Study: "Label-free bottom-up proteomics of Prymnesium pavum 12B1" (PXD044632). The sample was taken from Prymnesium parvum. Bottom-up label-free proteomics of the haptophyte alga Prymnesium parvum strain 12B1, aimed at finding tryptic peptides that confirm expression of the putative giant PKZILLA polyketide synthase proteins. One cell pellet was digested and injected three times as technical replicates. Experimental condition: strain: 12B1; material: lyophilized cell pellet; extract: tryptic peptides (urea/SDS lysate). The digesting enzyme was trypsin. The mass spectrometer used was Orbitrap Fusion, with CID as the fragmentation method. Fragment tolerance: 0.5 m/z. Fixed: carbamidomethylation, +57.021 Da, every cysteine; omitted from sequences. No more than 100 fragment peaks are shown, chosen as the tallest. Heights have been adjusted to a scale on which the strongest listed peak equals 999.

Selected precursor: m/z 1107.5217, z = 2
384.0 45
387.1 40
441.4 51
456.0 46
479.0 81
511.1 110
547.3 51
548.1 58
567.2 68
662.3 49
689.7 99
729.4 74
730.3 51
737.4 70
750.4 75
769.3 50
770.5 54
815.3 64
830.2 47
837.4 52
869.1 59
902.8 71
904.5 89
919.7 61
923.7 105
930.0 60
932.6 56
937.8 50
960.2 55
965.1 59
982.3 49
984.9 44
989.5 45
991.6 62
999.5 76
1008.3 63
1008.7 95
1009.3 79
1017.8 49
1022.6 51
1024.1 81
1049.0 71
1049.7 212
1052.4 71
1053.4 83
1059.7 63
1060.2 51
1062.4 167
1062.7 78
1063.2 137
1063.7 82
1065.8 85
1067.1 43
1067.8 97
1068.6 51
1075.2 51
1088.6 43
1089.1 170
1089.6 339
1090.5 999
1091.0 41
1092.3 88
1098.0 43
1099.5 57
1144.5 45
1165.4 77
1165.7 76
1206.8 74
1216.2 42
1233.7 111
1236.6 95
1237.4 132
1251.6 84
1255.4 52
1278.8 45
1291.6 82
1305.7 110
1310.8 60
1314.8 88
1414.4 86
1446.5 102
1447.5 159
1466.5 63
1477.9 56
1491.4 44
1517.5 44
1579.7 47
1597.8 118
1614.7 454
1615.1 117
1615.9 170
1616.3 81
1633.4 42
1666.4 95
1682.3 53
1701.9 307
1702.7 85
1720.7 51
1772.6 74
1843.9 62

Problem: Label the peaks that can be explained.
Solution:
ion	m/z
y7	737.4
y10	1052.4
y11	1165.7
y12	1236.6
y14	1446.5
y16	1614.7
y17	1701.9
y19	1843.9
b12	1049.7
b14	1233.7
b16	1477.9
y16-NH3	1597.8
b9-H2O	750.4
a10	837.4

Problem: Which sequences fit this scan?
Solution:
1. AQNGAASPAPIAIADESSDETAK: very strong

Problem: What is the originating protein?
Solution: Protein MON2 homolog (AB1Y20_007511, A0AB34IZ11), residues 1681 to 1703.